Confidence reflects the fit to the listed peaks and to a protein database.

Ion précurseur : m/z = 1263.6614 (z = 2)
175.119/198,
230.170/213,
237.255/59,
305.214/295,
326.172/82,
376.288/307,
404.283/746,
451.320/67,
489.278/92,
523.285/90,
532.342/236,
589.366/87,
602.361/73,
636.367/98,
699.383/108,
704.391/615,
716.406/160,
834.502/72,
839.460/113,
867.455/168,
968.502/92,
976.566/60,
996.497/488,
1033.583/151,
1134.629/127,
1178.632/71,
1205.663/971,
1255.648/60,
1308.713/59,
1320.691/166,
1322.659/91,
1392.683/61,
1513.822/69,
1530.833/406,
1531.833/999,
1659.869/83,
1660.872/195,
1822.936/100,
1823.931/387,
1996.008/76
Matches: {"[TMTpro]-VQGDYEPIDATGFININSLR": "99%"}
Explained intensity: 69% | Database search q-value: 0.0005 | Precursor neutral mass: 2525.308 Da | Cleavage: one end was not made by the enzyme
Fragment assignments:
175.119/198 = y1,
230.170/213 = ?,
237.255/59 = ?,
305.214/295 = tag ion,
326.172/82 = internal PID,
376.288/307 = a1,
404.283/746 = b1,
451.320/67 = ?,
489.278/92 = y4,
523.285/90 = ?,
532.342/236 = b2,
589.366/87 = b3,
602.361/73 = y5,
636.367/98 = ?,
699.383/108 = y6-NH3,
704.391/615 = b4,
716.406/160 = y6,
834.502/72 = ?,
839.460/113 = a5,
867.455/168 = b5,
968.502/92 = a6,
976.566/60 = y8,
996.497/488 = b6,
1033.583/151 = y9,
1134.629/127 = y10,
1178.632/71 = ?,
1205.663/971 = y11,
1255.648/60 = ?,
1308.713/59 = ?,
1320.691/166 = y12,
1322.659/91 = ?,
1392.683/61 = ?,
1513.822/69 = ?,
1530.833/406 = y14,
1531.833/999 = ?,
1659.869/83 = y15,
1660.872/195 = ?,
1822.936/100 = y16,
1823.931/387 = ?,
1996.008/76 = ?

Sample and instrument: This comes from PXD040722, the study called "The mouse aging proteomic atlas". Sample: Mus musculus. The peptides result from digestion with trypsin. Instrument for these spectra: Orbitrap Fusion Lumos.